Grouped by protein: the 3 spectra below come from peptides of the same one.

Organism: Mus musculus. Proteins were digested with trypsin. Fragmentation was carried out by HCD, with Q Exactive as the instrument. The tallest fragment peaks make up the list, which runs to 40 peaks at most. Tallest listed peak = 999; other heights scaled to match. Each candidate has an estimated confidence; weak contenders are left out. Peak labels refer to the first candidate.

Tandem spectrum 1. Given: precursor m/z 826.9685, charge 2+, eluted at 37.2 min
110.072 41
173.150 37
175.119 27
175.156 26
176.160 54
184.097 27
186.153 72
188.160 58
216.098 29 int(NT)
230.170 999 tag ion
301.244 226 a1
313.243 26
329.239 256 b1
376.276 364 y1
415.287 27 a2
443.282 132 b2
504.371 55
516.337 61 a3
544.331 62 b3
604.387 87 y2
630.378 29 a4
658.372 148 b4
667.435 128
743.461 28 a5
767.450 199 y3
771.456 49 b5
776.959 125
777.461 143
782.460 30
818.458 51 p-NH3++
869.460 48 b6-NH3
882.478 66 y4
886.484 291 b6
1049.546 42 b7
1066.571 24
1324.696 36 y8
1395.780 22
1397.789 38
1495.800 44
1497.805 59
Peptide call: (tmt)-VNTNLDYK(succ)K(tmt)
Chance of being right: 0.90

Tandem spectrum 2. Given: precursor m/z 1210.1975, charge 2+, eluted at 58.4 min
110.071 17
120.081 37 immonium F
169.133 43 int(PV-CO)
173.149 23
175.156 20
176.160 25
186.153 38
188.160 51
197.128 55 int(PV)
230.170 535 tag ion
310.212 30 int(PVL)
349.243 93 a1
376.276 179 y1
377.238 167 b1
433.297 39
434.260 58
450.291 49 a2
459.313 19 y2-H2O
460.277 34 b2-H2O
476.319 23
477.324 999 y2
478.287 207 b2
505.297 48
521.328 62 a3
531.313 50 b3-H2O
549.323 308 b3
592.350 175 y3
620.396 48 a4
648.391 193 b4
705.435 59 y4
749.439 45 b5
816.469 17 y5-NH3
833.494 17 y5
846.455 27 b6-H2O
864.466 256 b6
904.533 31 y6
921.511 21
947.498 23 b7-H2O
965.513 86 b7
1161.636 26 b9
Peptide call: (tmt)-FTAVTDTPVLLQAQLN(deam)TK(tmt)
Chance of being right: 0.99

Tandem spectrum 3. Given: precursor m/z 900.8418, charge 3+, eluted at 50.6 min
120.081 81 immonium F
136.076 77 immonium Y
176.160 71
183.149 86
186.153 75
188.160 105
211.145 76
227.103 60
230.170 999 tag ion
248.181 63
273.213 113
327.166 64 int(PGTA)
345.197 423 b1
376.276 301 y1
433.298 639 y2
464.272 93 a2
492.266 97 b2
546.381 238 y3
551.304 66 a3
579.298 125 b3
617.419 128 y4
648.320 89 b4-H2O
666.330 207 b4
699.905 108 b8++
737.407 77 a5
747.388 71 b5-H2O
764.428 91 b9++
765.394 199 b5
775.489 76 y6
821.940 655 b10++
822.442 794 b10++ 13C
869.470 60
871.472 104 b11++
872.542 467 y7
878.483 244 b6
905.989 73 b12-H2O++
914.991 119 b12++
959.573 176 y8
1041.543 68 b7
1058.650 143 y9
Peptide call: (tmt)-N(deam)FSSVLYK(tmt)EDVSPGTAIGK(tmt)
Chance of being right: 0.99

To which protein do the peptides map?
Nebulin (Neb, A0A571BF58).